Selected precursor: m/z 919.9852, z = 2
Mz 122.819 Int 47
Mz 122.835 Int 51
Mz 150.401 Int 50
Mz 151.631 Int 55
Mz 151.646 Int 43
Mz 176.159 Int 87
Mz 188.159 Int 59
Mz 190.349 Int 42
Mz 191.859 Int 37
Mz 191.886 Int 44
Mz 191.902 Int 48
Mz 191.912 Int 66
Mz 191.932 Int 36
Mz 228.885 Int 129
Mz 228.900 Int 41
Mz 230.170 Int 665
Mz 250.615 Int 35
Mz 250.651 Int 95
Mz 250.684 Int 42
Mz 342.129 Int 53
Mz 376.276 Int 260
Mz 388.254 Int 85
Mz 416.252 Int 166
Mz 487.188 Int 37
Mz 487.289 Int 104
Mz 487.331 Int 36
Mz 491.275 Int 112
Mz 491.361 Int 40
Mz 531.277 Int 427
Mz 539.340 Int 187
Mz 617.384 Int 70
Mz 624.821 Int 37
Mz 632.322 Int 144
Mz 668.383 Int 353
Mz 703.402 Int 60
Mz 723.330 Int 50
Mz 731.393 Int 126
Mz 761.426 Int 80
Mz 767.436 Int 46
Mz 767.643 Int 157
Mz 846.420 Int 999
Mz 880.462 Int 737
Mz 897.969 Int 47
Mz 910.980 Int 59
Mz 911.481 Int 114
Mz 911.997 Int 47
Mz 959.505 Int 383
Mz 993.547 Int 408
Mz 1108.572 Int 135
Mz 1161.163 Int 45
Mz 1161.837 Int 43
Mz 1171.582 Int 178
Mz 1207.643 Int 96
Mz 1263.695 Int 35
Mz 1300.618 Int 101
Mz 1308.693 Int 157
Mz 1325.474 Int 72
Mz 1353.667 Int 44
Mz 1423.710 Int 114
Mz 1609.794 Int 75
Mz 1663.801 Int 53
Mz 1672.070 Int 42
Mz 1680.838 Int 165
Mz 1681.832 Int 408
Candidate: (tmt)-WDTVDIPDEYK(tmt)
ID confidence: confident, 99%
PTMs: a TMT 6/10/11-plex tag on the N-terminus and a TMT 6/10/11-plex tag on K11 | Theoretical neutral mass: 1837.9504 Da | Share of listed intensity explained: 68% | Cleavages seen: 9 of 10 | Protein's organism: Lacticaseibacillus rhamnosus | Order taken from the database: P7-D8
Ion assignments: 846.420: b5; 880.462: y5; 230.170: whole tag; 531.277: b2; 993.547: y6; 959.505: b6; 668.383: y3; 376.276: y1; 539.340: y2; 1171.582: b8; 416.252: b1; 1308.693: y9; 632.322: b3; 1108.572: y7; 731.393: b4; 911.481: precursor-H2O++ 13C; 1423.710: y10; 1300.618: b9; 1207.643: y8; 388.254: a1; 703.402: a4; 910.980: precursor-H2O++; 342.129: internal PDE

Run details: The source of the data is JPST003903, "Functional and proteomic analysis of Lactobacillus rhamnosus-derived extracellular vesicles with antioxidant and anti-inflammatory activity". This one is from Lacticaseibacillus rhamnosus. The study compares the proteomes of naturally secreted extracellular vesicles (EVs) and artificially generated cell-derived vesicles (CDVs) from a water kefir isolate of Lactobacillus rhamnosus. The vesicle types were also compared in antioxidant and anti-inflammatory cell assays. Six samples were TMT 6-plex labelled and pooled into one LC-MS/MS run. Sample details: strain: BS-Pro-8 (KCTC 15876BP); material: bacterial vesicles (extracellular vesicles and cell-derived vesicles, pooled); method: TMT 6-plex, nano-LC C18, Orbitrap Exploris 480; tmt channels: extracellular vesicles and cell-derived vesicles. Digestion: trypsin. Note that fragmentation was by HCD.